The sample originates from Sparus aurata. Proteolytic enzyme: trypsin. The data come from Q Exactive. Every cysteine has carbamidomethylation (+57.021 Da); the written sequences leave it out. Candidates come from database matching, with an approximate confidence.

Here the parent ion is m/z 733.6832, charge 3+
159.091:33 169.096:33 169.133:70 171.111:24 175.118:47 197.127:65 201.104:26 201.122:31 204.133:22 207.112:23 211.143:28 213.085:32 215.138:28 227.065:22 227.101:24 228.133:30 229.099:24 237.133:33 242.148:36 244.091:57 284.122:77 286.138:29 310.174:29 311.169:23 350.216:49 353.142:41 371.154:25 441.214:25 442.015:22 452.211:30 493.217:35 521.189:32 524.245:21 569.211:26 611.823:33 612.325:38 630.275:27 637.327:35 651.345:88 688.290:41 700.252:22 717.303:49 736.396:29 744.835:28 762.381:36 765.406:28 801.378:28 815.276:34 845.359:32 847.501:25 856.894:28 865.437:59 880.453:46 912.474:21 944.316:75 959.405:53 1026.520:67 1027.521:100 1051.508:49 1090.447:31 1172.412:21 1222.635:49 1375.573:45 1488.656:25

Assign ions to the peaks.
175.118: y1 +R, 493.217: y4 +ASC, 630.275: y5 +H, 717.303: y6 +S, 845.359: y7 +Q, 959.405: y8 +N, 1090.447: y9 +M, 1375.573: y12 +GDL, 688.290: y12++, 1488.656: y13 +L, 744.835: y13++, 801.378: y14++ +L, 169.096: b2 +PA, 284.122: b3 +D, 371.154: b4 +S, 856.894: y15-NH3++, 353.142: b4-H2O, 452.211: b5-H2O, 286.138: internal LGD

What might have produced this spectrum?
- PADSVQLLGDLMNQSHASCR - secure

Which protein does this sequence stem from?
N-acetylgalactosamine kinase (GALK2, A0A671VW61), residues 358 to 377.